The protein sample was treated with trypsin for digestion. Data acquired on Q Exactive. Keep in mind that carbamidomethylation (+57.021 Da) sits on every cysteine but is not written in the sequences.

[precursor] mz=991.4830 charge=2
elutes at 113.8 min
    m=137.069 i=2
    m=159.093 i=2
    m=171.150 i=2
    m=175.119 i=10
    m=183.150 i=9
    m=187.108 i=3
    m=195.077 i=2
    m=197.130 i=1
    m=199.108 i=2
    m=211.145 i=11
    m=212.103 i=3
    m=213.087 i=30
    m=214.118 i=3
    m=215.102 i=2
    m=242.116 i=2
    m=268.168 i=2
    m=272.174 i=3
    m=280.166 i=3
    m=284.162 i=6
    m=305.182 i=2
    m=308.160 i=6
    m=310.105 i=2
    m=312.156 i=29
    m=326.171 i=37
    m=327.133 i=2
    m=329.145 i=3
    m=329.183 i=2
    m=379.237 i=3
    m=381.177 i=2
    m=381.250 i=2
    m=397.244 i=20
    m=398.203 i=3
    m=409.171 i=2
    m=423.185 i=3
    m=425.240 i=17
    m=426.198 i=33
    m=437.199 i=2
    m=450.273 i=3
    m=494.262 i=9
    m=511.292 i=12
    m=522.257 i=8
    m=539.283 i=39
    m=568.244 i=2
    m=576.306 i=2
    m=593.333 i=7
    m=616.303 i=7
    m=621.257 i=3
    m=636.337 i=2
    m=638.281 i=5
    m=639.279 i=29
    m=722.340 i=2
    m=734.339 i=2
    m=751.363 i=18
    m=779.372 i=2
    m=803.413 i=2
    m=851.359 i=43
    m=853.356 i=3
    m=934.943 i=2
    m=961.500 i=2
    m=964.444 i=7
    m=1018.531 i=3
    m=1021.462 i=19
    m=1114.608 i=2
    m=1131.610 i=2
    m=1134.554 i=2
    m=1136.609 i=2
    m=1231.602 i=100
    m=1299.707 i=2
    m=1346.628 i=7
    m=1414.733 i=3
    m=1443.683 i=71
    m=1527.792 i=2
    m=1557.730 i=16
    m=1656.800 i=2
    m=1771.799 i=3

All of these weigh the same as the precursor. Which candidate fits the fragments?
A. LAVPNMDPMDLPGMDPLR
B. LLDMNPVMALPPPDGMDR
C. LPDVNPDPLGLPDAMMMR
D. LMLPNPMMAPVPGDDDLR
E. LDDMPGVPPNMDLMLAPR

C, peptide LPDVNPDPLGLPDAMMMR. The b and y ion matches total 3 for A, 2 for B, 27 for C, 2 for D and 3 for E.

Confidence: very high, 99%
Identified fragments:
y1 +R: 175.119
y3 +MM: 437.199
y4 +M: 568.244
y5 +A: 639.279
y7 +PD: 851.359
y8 +L: 964.444
y9 +G: 1021.462
y10 +L: 1134.554
y11 +P: 1231.602
y11(2+): 616.303
y12 +D: 1346.628
y13 +P: 1443.683
y13(2+): 722.340
y14 +N: 1557.730
y14(2+): 779.372
y15 +V: 1656.800
y17(2+) +PD: 934.943
b2 +LP: 211.145
b3 +D: 326.171
b4 +V: 425.240
b5 +N: 539.283
b6 +P: 636.337
b7 +D: 751.363
b9 +PL: 961.500
b10 +G: 1018.531
b11 +L: 1131.610
b14 +PDA: 1414.733
b3-H2O: 308.160
b5-NH3: 522.257
b7-NH3: 734.339
a2: 183.150
a4: 397.244
a5: 511.292
int(DV-CO): 187.108
int(NP): 212.103
int(PD): 213.087
int(VN): 214.118
int(DV): 215.102
int(PLG): 268.168
int(PDV): 312.156
int(NPD): 327.133
int(DVN): 329.145
int(PLGL): 381.250
int(PDVN): 426.198
int(PDPLGL): 593.333
int(PDVNPD): 638.281